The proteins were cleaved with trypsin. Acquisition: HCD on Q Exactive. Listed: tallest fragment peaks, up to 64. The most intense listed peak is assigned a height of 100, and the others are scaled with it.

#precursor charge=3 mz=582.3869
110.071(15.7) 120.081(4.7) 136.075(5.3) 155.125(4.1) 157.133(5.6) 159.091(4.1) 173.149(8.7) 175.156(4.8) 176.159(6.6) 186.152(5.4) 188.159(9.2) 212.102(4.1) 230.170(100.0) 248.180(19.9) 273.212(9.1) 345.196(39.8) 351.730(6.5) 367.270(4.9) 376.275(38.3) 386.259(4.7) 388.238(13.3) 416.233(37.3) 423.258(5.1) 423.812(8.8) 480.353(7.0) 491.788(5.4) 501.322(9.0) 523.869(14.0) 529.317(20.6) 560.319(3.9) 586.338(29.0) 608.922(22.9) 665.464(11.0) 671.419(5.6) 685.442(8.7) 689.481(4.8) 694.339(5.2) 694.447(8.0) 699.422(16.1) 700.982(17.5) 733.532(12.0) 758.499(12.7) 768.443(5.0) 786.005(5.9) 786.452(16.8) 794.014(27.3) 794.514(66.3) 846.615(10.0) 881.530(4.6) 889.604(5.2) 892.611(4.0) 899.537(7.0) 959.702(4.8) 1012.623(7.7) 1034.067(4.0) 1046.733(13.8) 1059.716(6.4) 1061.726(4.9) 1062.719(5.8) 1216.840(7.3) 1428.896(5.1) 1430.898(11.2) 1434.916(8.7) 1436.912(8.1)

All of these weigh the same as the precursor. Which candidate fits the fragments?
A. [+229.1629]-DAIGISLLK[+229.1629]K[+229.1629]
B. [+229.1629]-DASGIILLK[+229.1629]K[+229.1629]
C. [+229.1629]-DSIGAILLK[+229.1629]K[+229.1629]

Candidate A. Matched b and y ions per candidate: 22 for A, 15 for B and 13 for C.

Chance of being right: 99%
Marked peaks:
y1 376.275
y2 733.532
y2^2 367.270
y3 846.615
y3^2 423.812
y4 959.702
y4^2 480.353
y5 1046.733
y5^2 523.869
y7 1216.840
y7^2 608.922
y8^2 665.464
y9^2 700.982
b1 345.196
b2 416.233
b3 529.317
b4 586.338
b5 699.422
b6 786.452
b7 899.537
b8 1012.623
b9^2 685.442
b6-H2O 768.443
b7-H2O 881.530
a2 388.238
a3 501.322
whole tag 230.170